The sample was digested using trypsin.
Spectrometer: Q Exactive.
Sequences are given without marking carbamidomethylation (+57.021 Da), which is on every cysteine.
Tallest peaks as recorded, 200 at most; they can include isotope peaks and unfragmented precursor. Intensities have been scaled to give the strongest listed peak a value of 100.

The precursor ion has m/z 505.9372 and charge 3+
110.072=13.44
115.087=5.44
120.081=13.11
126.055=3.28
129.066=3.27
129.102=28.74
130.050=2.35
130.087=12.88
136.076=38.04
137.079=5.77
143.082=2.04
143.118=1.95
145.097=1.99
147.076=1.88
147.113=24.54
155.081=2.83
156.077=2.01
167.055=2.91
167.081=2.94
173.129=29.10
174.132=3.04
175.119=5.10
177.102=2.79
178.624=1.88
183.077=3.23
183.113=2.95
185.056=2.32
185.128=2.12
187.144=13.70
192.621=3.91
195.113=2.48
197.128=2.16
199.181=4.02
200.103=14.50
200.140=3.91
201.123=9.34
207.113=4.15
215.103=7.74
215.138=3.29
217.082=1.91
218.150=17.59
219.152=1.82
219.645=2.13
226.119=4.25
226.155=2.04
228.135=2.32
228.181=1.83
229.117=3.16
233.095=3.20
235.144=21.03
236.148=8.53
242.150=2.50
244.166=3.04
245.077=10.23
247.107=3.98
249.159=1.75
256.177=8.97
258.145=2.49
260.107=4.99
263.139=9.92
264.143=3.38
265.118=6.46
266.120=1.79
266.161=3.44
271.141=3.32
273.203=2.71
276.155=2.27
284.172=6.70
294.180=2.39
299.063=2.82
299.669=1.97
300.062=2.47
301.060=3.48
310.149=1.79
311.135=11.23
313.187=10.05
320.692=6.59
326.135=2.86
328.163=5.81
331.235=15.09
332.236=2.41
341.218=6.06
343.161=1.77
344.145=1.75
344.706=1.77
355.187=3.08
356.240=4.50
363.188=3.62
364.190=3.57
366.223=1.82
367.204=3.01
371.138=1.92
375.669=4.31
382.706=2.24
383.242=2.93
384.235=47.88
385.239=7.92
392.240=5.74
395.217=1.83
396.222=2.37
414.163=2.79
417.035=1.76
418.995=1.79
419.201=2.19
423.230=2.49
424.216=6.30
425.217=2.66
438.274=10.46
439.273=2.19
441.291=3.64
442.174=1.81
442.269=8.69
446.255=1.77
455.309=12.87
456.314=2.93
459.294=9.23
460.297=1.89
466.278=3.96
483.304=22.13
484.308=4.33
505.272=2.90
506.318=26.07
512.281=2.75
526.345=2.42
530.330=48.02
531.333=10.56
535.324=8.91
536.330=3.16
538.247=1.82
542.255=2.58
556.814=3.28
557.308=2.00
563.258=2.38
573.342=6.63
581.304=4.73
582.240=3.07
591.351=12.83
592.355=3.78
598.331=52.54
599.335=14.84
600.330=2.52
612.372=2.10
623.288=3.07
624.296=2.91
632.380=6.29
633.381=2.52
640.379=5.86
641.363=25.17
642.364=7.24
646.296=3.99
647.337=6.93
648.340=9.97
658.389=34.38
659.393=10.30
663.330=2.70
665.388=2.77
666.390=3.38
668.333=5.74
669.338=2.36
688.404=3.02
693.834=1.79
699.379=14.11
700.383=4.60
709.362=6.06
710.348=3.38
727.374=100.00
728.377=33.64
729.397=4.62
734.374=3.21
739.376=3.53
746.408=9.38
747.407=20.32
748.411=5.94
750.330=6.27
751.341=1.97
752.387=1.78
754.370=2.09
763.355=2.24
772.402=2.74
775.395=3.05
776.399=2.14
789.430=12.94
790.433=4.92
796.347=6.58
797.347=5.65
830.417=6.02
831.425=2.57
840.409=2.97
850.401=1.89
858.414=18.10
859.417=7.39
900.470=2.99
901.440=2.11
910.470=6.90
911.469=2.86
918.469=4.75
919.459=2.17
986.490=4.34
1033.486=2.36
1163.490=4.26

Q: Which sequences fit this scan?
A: RVQVDEMQAQLAK (confidence 99%)

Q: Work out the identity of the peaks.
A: 120.08 b2-NH3++, 129.10 y1-H2O, 130.09 y1-NH3, 147.11 y1, 185.13 int(LA), 192.62 b3++, 200.10 int(QA), 200.14 y2-H2O, 201.12 y2-NH3, 215.10 int(VD), 217.08 int(DE-CO), 218.15 y2, 219.15 y2 M+1, 228.14 int(VQ), 228.18 a2, 242.15 int(QL), 245.08 int(DE), 256.18 b2, 260.11 int(MQ), 299.67 b5++, 313.19 int(AQL), 326.14 int(VDE-H2O), 328.16 int(QAQ), 331.24 y3, 332.24 y3 M+1, 343.16 int(QVD), 344.15 int(VDE), 355.19 b6-H2O++, 356.24 a3, 366.22 b3-H2O, 384.24 b3, 385.24 b3 M+1, 395.22 y7++, 442.27 y4-NH3, 455.31 a4, 456.31 a4 M+1, 459.29 y4, 460.30 y4 M+1, 466.28 b4-NH3, 483.30 b4, 484.31 b4 M+1, 530.33 y5, 531.33 y5 M+1, 581.30 b5-NH3, 598.33 b5, 599.34 b5 M+1, 641.36 y6-NH3, 642.36 y6-NH3 M+1, 658.39 y6, 659.39 y6 M+1, 699.38 a6, 700.38 a6 M+1, 709.36 b6-H2O, 710.35 b6-NH3, 727.37 b6, 728.38 b6 M+1, 772.40 y7-NH3, 789.43 y7, 790.43 y7 M+1, 830.42 a7, 831.43 a7 M+1, 840.41 b7-H2O, 858.41 b7, 859.42 b7 M+1, 900.47 y8-H2O, 901.44 y8-NH3, 918.47 y8